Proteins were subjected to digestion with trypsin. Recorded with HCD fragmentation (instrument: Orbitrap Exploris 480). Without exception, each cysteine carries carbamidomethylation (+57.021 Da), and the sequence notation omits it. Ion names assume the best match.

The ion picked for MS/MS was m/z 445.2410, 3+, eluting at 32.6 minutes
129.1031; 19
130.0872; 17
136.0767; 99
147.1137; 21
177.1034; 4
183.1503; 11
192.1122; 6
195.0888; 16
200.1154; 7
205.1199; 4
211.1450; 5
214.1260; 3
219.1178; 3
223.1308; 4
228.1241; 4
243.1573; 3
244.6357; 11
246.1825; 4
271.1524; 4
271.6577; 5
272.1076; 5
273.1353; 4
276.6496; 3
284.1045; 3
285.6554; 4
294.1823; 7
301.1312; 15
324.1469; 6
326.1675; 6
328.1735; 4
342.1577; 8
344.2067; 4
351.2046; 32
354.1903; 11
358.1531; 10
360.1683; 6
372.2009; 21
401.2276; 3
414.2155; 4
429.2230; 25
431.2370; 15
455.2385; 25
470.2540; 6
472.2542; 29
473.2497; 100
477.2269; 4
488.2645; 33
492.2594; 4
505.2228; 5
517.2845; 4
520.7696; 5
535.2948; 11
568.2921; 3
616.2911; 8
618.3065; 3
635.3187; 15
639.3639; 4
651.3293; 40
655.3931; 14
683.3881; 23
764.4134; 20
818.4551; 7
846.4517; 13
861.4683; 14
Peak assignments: b4 = 473.2497 | Y immonium = 136.0767 | y5 = 651.3293 | y4 = 488.2645 | y3 = 351.2046 | b4-H2O = 455.2385 | b6 = 683.3881 | y1 = 147.1137 | b3 = 372.2009 | y6 = 764.4134 | y1-H2O = 129.1031 | y1-NH3 = 130.0872 | int HG = 195.0888 | int YH = 301.1312 | y7 2+ = 431.2370 | y7 = 861.4683 | a6 = 655.3931 | b7 = 846.4517 | y4 2+ = 244.6357 | int PL-CO = 183.1503 | b3-H2O = 354.1903 | int YHG = 358.1531 | int HGF = 342.1577 | a7 = 818.4551 | b1 = 200.1154 | y2 = 294.1823 | y4-H2O = 470.2540 | y5 2+ = 326.1675 | b9 2+ = 520.7696 | int YHGF = 505.2228 | int PL = 211.1450 | b5 2+ = 285.6554 | a3 = 344.2067 | b4-H2O 2+ = 228.1241 | int LYH = 414.2155 | int YH-CO = 273.1353 | b8 2+ = 492.2594 | b2 = 271.1524 | b5-H2O 2+ = 276.6496 | int PLYHG = 568.2921 | a2 = 243.1573
Suggested sequence: [Carbamyl]-RATTPLYHGFK (fairly high, 85%) or none of these (very low, 15%)
Molecular formula: C61H92N18O16
Calculated monoisotopic mass: 1332.6939 Da
Precursor mass error: +5.5 ppm
Matched intensity: 81%
Cleavages seen: 10 of 10
Measured neutral mass: 1332.701 Da
Stretches of unproven order: none